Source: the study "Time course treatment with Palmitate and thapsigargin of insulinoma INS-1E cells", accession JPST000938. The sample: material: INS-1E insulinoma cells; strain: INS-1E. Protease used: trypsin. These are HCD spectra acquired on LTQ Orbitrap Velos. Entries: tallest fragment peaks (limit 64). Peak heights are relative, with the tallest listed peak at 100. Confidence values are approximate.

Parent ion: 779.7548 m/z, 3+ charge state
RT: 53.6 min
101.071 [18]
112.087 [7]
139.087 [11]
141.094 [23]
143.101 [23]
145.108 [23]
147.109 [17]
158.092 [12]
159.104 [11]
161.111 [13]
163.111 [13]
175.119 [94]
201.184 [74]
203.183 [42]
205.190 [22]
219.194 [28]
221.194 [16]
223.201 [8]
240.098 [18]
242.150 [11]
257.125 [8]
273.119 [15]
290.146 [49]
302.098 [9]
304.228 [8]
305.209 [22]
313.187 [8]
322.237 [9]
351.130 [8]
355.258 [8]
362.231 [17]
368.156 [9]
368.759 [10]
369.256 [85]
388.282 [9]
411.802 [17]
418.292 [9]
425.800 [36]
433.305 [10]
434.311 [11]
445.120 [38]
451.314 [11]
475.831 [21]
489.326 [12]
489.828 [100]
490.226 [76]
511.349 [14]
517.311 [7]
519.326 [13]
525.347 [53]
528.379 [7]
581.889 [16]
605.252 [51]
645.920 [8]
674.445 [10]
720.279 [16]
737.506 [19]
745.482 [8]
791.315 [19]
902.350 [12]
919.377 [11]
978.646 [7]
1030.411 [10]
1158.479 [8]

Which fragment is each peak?
175.119 is y1, 290.146 is y2, 490.226 is y4, 605.252 is y5, 720.279 is y6, 791.315 is y7, 919.377 is y8, 737.506 is b1, 369.256 is b1^2+, 425.800 is b2^2+, 978.646 is b3, 489.828 is b3^2+, 525.347 is b4^2+, 581.889 is b5^2+, 645.920 is b6^2+, 158.092 is y1-NH3, 273.119 is y2-NH3, 902.350 is y8-NH3, 1030.411 is y9-NH3, 1158.479 is y10-NH3, 242.150 is internal IQ, 257.125 is internal QQ, 302.098 is internal ADD, 313.187 is internal IQA, 101.071 is imm(Q), 112.087 is imm(R-NH3), 305.209 is cleaved tag

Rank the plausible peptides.
#1 (itraq8)-K(itraq8)IQALQQQADDAEDR: very high, 99%

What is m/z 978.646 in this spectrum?
m/z 978.646 is identified as b3, representing the first 3 residues (KIQ), charge 1+.

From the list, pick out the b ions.
b1, b2, b3, b4, b5 and b6.